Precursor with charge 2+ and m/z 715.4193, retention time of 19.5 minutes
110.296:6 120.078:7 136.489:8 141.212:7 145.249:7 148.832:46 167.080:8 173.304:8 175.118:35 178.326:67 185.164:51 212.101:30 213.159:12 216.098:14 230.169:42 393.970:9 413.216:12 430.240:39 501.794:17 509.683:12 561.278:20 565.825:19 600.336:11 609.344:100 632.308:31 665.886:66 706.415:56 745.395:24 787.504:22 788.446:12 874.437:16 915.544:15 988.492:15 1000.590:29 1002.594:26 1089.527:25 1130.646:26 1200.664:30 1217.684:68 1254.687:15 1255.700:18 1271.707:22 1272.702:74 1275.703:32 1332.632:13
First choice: VLSGASQK[TMT6plex]PASR
P(correct): 99%
Formula: C58[13C]4H109N18[15N]O19
Monoisotopic mass: 1428.8252 Da
Bonds covered: 8 of 11
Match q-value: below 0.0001
Protein: Pyruvate dehydrogenase E1 component subunit alpha, somatic form, mitochondrial (PDHA1, P08559)
Taxon: Homo sapiens
Precursor neutral mass: 1428.824 Da
Residues the ladder does not order: G4-A5, P9-S11
Peak labels: [(609.34, "y(10)²⁺"), (1217.68, "y(10)"), (665.89, "y(11)²⁺"), (706.42, "parent-H2O²⁺"), (185.16, "a(2)"), (230.17, "cleaved tag"), (430.24, "y(4)"), (175.12, "y(1)"), (1200.66, "y(10)-NH3"), (1000.59, "b(8)"), (1130.65, "y(9)"), (1002.59, "y(7)"), (787.50, "y(5)"), (565.83, "y(9)²⁺"), (1255.70, "b(11)"), (501.79, "y(7)²⁺"), (915.54, "y(6)"), (216.10, "int(SQ)"), (413.22, "y(4)-NH3"), (213.16, "b(2)"), (600.34, "y(10)-H2O²⁺")]

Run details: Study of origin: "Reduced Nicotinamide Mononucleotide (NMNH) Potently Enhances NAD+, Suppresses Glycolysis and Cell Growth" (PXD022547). The sample under study is from Homo sapiens. The sample: material: cultured cells. Enzymatic digestion was performed using trypsin. The instrument was Orbitrap Fusion Lumos, and the fragmentation method was HCD.